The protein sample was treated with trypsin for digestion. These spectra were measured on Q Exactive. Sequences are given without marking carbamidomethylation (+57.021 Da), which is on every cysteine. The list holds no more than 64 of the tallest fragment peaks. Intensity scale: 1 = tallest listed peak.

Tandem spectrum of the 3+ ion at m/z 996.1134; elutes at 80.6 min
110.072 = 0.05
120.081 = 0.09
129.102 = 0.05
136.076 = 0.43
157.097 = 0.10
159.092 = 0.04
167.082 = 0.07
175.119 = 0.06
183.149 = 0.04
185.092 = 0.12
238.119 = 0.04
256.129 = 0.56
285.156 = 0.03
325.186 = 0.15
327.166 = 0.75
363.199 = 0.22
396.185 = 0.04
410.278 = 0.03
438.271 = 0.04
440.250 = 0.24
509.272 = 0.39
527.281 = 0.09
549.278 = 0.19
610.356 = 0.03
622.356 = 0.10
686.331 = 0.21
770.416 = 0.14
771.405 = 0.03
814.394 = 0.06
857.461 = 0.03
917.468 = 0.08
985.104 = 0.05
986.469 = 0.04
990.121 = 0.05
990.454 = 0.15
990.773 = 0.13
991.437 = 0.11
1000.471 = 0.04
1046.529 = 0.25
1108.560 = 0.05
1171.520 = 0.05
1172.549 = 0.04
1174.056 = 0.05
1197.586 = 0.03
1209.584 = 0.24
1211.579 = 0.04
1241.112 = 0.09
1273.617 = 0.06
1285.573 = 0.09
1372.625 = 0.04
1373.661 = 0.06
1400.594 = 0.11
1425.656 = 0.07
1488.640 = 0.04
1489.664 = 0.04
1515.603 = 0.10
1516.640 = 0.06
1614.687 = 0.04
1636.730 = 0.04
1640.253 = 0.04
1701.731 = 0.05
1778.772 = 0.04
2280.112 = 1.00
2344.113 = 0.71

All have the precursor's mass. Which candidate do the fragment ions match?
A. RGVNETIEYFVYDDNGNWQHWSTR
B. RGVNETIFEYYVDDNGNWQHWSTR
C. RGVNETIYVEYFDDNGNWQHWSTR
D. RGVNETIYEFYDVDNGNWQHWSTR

Which one? B, RGVNETIFEYYVDDNGNWQHWSTR. b and y ions that find a matching peak: 11 for A, 14 for B, 10 for C and 12 for D.

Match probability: 90%
Marked peaks:
175.119  y1+ +R
363.199  y3+ +ST
549.278  y4+ +W
686.331  y5+ +H
814.394  y6+ +Q
1000.471  y7+ +W
1171.520  y9+ +GN
1285.573  y10+ +N
1400.594  y11+ +D
1614.687  y13+ +VD
770.416  b7+
917.468  b8+ +F
1046.529  b9+ +E
1209.584  b10+ +Y
990.121  p-H2O+++
990.454  p-NH3+++
110.072  imm(H)
120.081  imm(F)
136.076  imm(Y)
159.092  imm(W)